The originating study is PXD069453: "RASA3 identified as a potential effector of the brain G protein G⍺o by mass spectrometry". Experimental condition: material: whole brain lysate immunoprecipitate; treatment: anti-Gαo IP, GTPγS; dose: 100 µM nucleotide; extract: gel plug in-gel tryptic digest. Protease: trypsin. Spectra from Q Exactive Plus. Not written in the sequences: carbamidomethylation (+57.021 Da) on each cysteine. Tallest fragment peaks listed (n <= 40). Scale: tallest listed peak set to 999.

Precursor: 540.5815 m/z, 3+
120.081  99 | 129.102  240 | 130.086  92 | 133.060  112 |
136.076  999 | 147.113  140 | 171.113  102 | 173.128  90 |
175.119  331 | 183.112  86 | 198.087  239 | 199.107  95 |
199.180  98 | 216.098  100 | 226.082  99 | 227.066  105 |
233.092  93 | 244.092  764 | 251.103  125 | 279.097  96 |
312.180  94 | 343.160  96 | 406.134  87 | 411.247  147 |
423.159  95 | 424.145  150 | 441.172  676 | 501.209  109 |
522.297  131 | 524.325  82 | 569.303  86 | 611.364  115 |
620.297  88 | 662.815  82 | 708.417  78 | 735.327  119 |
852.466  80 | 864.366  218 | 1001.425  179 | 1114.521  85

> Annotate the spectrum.
y(1) 175.12 | y(5) 620.30 | y(6) 735.33 | y(7) 864.37 | y(8) 1001.43 | y(9) 1114.52 | b(2) 279.10 | y(11)-NH3^2 662.82 | a(2) 251.10 | int. DQV 343.16 | imm. Y 136.08

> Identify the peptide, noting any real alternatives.
* YDQVLHEDETTNR, probability 0.99

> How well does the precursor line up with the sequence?
The error is +0.2 ppm, given a calculated m/z of 540.5814.

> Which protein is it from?
Guanine nucleotide-binding protein G(o) subunit alpha (Gnao1, P18872), residues 231 to 243.

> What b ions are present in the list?
b2.